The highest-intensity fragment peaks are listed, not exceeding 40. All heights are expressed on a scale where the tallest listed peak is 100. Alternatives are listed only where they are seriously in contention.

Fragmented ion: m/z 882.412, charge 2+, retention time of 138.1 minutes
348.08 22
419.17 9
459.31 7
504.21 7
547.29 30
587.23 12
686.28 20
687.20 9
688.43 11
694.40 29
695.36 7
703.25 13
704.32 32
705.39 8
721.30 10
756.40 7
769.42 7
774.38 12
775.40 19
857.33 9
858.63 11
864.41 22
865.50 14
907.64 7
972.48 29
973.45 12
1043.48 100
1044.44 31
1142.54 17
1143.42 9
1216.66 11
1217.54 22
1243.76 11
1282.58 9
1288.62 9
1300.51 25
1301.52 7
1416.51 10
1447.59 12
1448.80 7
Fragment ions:
348.08 y3 +SNK
547.29 y5 +AQ
694.40 y6 +F
857.33 y7 +Y
972.48 y8 +D
1043.48 y9 +A
1142.54 y10 +V
1243.76 y11 +T
1300.51 y12 +G
1447.59 y13 +F
721.30 b7
907.64 b9 +AD
1217.54 b11 +YF
1288.62 b12 +A
1416.51 b13 +Q
459.31 y4-NH3
1282.58 y12-H2O
504.21 b5-NH3
703.25 b7-H2O
704.32 b7-NH3
774.38 b8-H2O
775.40 b8-NH3
695.36 y6+i
705.39 b7-NH3+i
973.45 y8+i
1044.44 y9+i
1143.42 y10+i
1301.52 y12+i
Candidate: ANMFGTVADYFAQSNK
Estimated confidence: 0.99
Formula: C78H114N20O25S
Theoretical neutral mass: 1762.7985 Da
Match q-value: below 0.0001
Protein: 5-keto-4-deoxy-D-glucarate aldolase (garL, Q8XAE3)
Precursor neutral mass: 1762.809 Da
Order not fixed by the main ion series: A1-M3, S14-K16

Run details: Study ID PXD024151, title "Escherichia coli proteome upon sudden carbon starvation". Taxon: Escherichia coli. The study compares the proteome of Escherichia coli in exponential growth in LB with cells that were suddenly shifted to carbon-free M9 salts for 4 hours. Each condition has two biological replicates, analysed label-free. Sample details: material: cells. Protease used: trypsin. Run on LTQ Orbitrap Elite, fragmented with CID. Low-resolution MS/MS; allow 0.5 m/z on fragment masses.